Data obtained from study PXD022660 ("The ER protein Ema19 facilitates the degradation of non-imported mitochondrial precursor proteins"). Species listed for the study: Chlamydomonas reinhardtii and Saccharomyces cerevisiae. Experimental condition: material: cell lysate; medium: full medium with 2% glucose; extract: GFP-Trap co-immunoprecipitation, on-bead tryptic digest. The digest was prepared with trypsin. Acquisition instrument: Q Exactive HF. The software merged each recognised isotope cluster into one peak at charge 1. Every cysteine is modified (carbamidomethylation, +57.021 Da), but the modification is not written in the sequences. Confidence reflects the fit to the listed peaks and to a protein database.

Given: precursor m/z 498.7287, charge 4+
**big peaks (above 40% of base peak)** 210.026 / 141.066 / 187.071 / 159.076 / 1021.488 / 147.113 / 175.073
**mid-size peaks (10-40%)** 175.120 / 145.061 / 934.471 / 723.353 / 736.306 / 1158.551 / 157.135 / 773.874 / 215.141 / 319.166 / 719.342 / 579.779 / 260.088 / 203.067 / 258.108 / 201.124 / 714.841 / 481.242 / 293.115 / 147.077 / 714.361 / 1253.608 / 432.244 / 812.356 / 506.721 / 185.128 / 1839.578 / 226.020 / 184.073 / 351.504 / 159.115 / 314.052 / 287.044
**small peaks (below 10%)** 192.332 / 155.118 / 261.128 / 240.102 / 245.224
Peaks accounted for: 147.113 [y1 +K], 319.166 [y3 +GD], 934.471 [y9], 1021.488 [y10 +S], 1158.551 [y11 +H], 579.779 [y11^2], 723.353 [y14^2 +SSI], 773.874 [y15^2 +T], 187.071 [b2 +AD], 1253.608 [y12-H2O], 714.361 [y14-H2O^2], 714.841 [y14-NH3^2], 159.076 [a2], 260.088 [int DSG]
Likeliest peptide: ADSGDTSSIHSSANNTKGDK
Confidence: 90%
Mods: none | Molecular formula: C77H126N26O36 | Calculated mass: 1990.8828 Da | Cleavages seen: 8 of 19 | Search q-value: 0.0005 | Organism: Saccharomyces cerevisiae | Order not shown by the fragments: A1-D2, S3-D5, S7-I9, S12-K17, G18-D19